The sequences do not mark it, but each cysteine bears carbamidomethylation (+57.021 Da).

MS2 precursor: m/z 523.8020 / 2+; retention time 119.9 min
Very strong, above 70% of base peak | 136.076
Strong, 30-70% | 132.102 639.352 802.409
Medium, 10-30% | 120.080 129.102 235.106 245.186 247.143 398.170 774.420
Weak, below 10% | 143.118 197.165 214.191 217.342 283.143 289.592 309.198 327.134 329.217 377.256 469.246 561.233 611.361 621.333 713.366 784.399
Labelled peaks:
132.10 → y1 +I
245.19 → y2 +L
329.22 → b3 +KLS
639.35 → b5 +FY
802.41 → b6 +Y
621.33 → b5-H2O
784.40 → b6-H2O
214.19 → a2
774.42 → a6
235.11 → int SF
327.13 → int YY
398.17 → int SFY
561.23 → int SFYY
120.08 → imm(F)
136.08 → imm(Y)
What it could be:
- KLSFYYLI (almost certain)
Formula: C54H79N9O12; Calculated monoisotopic mass: 1045.5848 Da; Error: +4.4 ppm; Observed mass: 1045.589 Da; Stretches of unproven order: K1-S3, F4-Y5

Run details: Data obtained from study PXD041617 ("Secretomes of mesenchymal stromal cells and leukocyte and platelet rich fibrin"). Taxonomy: Homo sapiens. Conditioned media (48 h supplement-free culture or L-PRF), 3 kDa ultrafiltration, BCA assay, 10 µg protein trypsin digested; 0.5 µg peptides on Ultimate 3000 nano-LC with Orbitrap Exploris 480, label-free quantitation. The proteins underwent trypsin digestion. Fragmentation by HCD.